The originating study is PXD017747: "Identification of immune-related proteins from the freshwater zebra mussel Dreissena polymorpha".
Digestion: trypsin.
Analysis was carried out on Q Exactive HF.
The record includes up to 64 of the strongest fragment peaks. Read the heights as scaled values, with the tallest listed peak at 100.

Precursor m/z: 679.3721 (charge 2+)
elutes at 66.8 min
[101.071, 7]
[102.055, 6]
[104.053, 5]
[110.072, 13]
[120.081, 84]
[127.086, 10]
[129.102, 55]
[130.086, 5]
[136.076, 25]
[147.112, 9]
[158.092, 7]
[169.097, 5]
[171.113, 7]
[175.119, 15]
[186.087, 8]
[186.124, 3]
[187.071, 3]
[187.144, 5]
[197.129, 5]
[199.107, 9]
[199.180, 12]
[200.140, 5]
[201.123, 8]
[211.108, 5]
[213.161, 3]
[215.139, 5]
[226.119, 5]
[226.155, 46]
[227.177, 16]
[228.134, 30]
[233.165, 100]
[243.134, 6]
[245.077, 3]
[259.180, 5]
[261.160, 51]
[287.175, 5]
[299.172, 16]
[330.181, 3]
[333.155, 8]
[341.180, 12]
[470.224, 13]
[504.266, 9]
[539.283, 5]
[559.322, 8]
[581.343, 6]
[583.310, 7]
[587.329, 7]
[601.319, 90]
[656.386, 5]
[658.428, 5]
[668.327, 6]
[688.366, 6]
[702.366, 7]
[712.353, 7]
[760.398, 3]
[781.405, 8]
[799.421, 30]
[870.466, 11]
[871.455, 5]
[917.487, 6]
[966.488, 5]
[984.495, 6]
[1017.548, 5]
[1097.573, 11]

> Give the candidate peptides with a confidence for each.
* FILNAPTPKDEL (0.99)

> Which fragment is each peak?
{"102.06": "immonium E", "120.08": "immonium F", "158.09": "int(NA-CO)", "169.10": "int(AP)", "171.11": "int(PT-CO)", "186.09": "int(NA)", "199.11": "int(PT)", "199.18": "int(IL-CO)", "200.14": "int(LN-CO)", "226.16": "int(PK)", "227.18": "int(IL)", "228.13": "int(LN)", "233.17": "a2", "243.13": "y2-H2O", "245.08": "int(DE)", "261.16": "b2", "299.17": "int(LNA)", "341.18": "int(PKD)", "470.22": "int(PKDE)", "504.27": "y4", "539.28": "int(PTPKD)", "559.32": "b5", "583.31": "y5-H2O", "601.32": "y5", "656.39": "b6", "668.33": "int(PTPKDE)", "702.37": "y6", "781.41": "y7-H2O", "799.42": "y7", "870.47": "y8", "966.49": "y9-H2O", "984.50": "y9", "1097.57": "y10"}

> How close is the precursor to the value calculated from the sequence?
Error in ppm: +0.5 (calculated m/z 679.3717).

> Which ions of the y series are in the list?
y4, y5, y6, y7, y8, y9 and y10.

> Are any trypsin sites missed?
Yes; the enzyme missed 1, after K9.